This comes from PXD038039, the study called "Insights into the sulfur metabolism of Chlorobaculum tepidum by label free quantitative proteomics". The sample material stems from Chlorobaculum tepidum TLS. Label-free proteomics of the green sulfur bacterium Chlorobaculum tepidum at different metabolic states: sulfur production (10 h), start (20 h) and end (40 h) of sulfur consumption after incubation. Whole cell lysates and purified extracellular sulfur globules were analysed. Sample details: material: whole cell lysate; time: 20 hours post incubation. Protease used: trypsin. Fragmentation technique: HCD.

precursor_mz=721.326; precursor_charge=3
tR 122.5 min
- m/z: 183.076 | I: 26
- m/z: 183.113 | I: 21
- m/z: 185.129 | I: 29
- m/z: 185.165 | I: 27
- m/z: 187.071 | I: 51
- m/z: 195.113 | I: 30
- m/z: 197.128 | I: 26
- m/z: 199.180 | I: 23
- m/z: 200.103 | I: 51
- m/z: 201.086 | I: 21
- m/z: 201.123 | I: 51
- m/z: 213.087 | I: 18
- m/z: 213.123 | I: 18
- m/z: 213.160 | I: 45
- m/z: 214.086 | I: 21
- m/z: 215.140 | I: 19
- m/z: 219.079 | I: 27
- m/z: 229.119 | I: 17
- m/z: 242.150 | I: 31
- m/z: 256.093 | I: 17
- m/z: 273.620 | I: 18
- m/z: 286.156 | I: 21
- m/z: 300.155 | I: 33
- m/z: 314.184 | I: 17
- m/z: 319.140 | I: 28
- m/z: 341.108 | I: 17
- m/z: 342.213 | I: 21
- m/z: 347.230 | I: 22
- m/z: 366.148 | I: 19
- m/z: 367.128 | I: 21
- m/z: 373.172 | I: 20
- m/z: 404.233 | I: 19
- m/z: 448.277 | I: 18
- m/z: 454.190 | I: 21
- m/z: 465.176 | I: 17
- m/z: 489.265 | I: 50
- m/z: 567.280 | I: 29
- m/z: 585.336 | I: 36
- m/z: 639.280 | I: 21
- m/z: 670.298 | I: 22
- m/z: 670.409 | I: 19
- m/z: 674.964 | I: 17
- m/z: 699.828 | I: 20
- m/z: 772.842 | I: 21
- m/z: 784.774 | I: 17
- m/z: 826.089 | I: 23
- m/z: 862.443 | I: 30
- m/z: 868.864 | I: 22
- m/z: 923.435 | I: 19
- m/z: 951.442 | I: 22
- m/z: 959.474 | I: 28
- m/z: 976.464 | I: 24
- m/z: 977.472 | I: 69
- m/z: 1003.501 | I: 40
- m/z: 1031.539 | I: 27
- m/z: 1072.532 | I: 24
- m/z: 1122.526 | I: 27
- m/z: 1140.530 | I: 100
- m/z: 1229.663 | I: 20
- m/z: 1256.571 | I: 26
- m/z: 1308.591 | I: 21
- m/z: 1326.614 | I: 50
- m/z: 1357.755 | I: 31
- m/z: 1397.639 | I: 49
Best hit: GEIGNFM(+15.99)AWYDYNHTTVK (prob. 99%)
Modified residues: oxidation on M7 | Formula: C98H136N24O30S | Calculated mass: 2160.9575 Da | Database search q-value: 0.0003 | Protein: Uncharacterized protein (CT1804, Q8KBI3) | Location: 305-322 | Observed mass: 2160.956 Da | Residues whose order the peaks leave open: G1-E2, G4-F6, Y12-N13, T16-K18
Peak assignments: 187.071 b2; 300.155 b3; 319.140 internal GNF; 347.230 y3; 366.148 internal FM(+15.99)A; 448.277 y4; 454.190 b5-NH3; 465.176 internal WYD; 585.336 y5; 772.842 y12^2; 862.443 y7; 959.474 y8-H2O; 977.472 y8; 1122.526 y9-H2O; 1140.530 y9; 1308.591 y10-H2O; 1326.614 y10; 1397.639 y11